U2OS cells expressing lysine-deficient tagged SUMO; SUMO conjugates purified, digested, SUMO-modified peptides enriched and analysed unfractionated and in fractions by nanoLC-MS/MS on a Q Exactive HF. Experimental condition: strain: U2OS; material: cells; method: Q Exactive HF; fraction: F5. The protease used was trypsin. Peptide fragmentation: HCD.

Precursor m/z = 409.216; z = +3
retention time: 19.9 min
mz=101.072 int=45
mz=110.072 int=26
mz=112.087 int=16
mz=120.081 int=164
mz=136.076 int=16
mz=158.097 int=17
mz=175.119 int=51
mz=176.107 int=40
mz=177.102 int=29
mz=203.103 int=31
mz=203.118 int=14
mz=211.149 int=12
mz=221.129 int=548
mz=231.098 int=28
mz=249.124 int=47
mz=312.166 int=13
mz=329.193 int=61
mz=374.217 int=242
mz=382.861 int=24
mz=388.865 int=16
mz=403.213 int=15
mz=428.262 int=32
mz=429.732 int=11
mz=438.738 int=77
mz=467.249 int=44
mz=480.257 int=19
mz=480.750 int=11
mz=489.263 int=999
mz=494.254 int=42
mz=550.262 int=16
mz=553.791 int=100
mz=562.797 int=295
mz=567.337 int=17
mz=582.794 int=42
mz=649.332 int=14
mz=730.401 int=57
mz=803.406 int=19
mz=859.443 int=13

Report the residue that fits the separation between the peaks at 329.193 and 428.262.
Gap of 99.069 observed, consistent with residue mass 99.068 for valine (V).

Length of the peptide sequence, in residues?
It contains 10 residues.

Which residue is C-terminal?
Arginine, written R.

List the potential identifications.
* TFTEYRVPGR, 99%

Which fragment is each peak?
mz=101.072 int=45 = none
mz=110.072 int=26 = none
mz=112.087 int=16 = immonium R-17
mz=120.081 int=164 = immonium F
mz=136.076 int=16 = immonium Y
mz=158.097 int=17 = none
mz=175.119 int=51 = y1
mz=176.107 int=40 = none
mz=177.102 int=29 = none
mz=203.103 int=31 = internal-TE-28
mz=203.118 int=14 = none
mz=211.149 int=12 = none
mz=221.129 int=548 = a2
mz=231.098 int=28 = internal-TE
mz=249.124 int=47 = b2
mz=312.166 int=13 = y3-17
mz=329.193 int=61 = y3
mz=374.217 int=242 = y6^2+
mz=382.861 int=24 = none
mz=388.865 int=16 = none
mz=403.213 int=15 = precursor-18^3+
mz=428.262 int=32 = y4
mz=429.732 int=11 = y7-18^2+
mz=438.738 int=77 = y7^2+
mz=467.249 int=44 = none
mz=480.257 int=19 = y8-18^2+
mz=480.750 int=11 = y8-17^2+
mz=489.263 int=999 = y8^2+
mz=494.254 int=42 = none
mz=550.262 int=16 = internal-TEYR
mz=553.791 int=100 = y9-18^2+
mz=562.797 int=295 = y9^2+
mz=567.337 int=17 = y5-17
mz=582.794 int=42 = none
mz=649.332 int=14 = none
mz=730.401 int=57 = y6-17
mz=803.406 int=19 = none
mz=859.443 int=13 = y7-17

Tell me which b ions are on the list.
b2.

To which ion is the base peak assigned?
At m/z 489.263: y8^2+, corresponding to the last 8 residues (TEYRVPGR), charge 2+.